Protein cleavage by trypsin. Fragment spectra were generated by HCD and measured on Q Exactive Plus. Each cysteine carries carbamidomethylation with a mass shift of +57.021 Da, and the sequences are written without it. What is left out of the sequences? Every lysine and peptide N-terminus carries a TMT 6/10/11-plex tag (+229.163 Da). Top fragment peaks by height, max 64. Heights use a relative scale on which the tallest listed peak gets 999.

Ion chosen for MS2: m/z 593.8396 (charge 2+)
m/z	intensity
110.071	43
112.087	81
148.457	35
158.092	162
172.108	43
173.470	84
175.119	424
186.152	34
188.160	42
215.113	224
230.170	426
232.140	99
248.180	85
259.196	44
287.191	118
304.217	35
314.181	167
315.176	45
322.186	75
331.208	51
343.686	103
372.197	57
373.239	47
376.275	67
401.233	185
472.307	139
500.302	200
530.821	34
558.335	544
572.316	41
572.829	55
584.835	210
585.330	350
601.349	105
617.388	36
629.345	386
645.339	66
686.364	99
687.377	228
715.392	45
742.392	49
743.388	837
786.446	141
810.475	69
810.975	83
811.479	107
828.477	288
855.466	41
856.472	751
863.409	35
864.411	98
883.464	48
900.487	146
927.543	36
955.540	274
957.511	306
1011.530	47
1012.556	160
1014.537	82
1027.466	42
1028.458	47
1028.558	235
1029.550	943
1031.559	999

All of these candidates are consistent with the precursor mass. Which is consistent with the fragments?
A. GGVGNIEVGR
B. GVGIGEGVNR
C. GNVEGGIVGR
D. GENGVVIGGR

C, GNVEGGIVGR. Matched ions (b and y): 10 for A, 4 for B, 16 for C and 7 for D.

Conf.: confident
Peak identities: R-NH3 immonium at 112.087, y1-NH3+ at 158.092, y1+ at 175.119, y2-NH3+ at 215.113, intact tag at 230.170, y2+ at 232.140, a1+ at 259.196, b1+ at 287.191, y3-NH3+ at 314.181, y3+ at 331.208, a2+ at 373.239, b2+ at 401.233, a3+ at 472.307, b3+ at 500.302, y6+ at 558.335, prec-H2O++ at 584.835, prec-NH3++ at 585.330, a4+ at 601.349, b4+ at 629.345, b5+ at 686.364, y7+ at 687.377, a6+ at 715.392, b6+ at 743.388, y8+ at 786.446, a7+ at 828.477, b7+ at 856.472, y9-NH3+ at 883.464, y9+ at 900.487, a8+ at 927.543, b8+ at 955.540, b9+ at 1012.556